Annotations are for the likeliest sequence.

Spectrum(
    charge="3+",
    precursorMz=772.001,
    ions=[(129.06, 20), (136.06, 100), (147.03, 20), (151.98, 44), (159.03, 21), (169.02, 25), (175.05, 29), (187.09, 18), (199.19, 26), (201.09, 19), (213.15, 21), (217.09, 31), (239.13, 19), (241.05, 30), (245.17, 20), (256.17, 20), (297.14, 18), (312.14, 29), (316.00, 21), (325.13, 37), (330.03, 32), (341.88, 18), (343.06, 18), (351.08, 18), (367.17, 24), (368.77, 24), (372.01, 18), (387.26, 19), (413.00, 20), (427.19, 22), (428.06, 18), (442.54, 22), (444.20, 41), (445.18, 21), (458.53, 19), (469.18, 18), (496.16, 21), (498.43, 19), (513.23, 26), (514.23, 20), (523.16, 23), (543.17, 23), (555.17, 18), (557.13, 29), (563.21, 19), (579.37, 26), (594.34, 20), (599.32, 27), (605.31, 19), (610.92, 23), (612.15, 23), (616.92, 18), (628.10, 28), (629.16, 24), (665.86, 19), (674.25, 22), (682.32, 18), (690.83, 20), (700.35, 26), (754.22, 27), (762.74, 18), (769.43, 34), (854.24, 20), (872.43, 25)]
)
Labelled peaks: -
Shortlist: none found
Precursor neutral mass: 2312.981 Da

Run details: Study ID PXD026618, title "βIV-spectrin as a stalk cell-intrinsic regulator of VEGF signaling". The specimen is from Mus musculus. Conditions of this sample: material: endothelial cells; extract: phosphopeptide enrichment, TiO2. Tandem mass spectra were obtained on Orbitrap Fusion Lumos. Expect fragment mass errors of up to 0.5 m/z.